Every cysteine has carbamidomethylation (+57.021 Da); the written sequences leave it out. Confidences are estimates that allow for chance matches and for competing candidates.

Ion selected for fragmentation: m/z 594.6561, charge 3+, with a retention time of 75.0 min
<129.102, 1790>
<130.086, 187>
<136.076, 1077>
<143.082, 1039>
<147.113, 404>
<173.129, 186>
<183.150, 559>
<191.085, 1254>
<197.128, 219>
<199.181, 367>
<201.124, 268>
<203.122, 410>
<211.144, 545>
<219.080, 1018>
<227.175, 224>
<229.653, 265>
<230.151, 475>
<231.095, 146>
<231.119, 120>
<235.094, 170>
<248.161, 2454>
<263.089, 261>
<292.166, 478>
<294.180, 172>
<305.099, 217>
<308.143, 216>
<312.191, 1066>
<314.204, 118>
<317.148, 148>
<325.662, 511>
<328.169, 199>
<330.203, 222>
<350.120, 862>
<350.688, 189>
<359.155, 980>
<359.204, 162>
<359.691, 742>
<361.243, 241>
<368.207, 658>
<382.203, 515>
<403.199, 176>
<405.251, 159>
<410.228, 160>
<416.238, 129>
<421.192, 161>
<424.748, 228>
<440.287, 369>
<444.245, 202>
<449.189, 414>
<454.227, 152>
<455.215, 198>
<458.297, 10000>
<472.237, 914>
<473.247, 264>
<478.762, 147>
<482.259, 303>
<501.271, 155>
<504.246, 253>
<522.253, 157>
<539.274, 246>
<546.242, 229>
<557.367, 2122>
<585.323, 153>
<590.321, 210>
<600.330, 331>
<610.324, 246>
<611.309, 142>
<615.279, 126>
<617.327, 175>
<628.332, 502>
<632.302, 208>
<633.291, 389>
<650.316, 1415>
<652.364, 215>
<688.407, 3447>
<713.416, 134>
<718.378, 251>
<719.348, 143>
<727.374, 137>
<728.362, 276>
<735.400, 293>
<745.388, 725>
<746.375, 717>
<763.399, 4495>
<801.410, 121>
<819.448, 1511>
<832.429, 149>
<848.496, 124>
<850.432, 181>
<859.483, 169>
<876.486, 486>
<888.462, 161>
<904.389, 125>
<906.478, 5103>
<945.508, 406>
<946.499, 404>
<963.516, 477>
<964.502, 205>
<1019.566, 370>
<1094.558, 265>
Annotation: y1-H2O at 129.102 | y1-NH3 at 130.086 | imm Y at 136.076 | y1 at 147.113 | int(IS-CO) at 173.129 | int(PI-CO) at 183.150 | int(SM-CO) at 191.085 | int(VP) at 197.128 | int(LI-CO) at 199.181 | int(IS) at 201.124 | int(PI) at 211.144 | int(SM) at 219.080 | int(LI) at 227.175 | y4++ at 229.653 | y2-H2O at 230.151 | int(MM-CO) at 235.094 | y2 at 248.161 | int(MM) at 263.089 | b2 at 292.166 | int(PIT-H2O) at 294.180 | int(PIT) at 312.191 | b5-NH3++ at 317.148 | b5++ at 325.662 | int(MVP) at 328.169 | int(SMM) at 350.120 | int(TEQ) at 359.155 | y3 at 361.243 | b6++ at 382.203 | y7++ at 410.228 | y4-H2O at 440.287 | int(SMMV) at 449.189 | y4 at 458.297 | int(TEQL) at 472.237 | b8++ at 482.259 | b4-H2O at 504.246 | b4 at 522.253 | b9-NH3++ at 539.274 | y5 at 557.367 | b5-H2O at 632.302 | b5-NH3 at 633.291 | b5 at 650.316 | y6 at 688.407 | a6 at 735.400 | b6-H2O at 745.388 | b6-NH3 at 746.375 | b6 at 763.399 | y7 at 819.448 | b7 at 876.486 | y8-H2O at 888.462 | y8 at 906.478 | b8-H2O at 945.508 | b8 at 963.516 | y9 at 1019.566 | b9 at 1094.558
First choice: YKTEQLISMMVPITK (confident, 99%)
Calculated mass: 1780.9467 Da
Precursor mass error: -0.1 ppm
Cleavages seen: 12 of 14
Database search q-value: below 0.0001
Protein match: Complement C3 (LOC127354389, A0A8C4HN87)
Organism: Dicentrarchus labrax
Neutral mass: 1780.946 Da

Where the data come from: Sample source (organism): Dicentrarchus labrax. Conditions of this sample: material: blood serum. Cleaved with trypsin. Instrument: Orbitrap Exploris 480.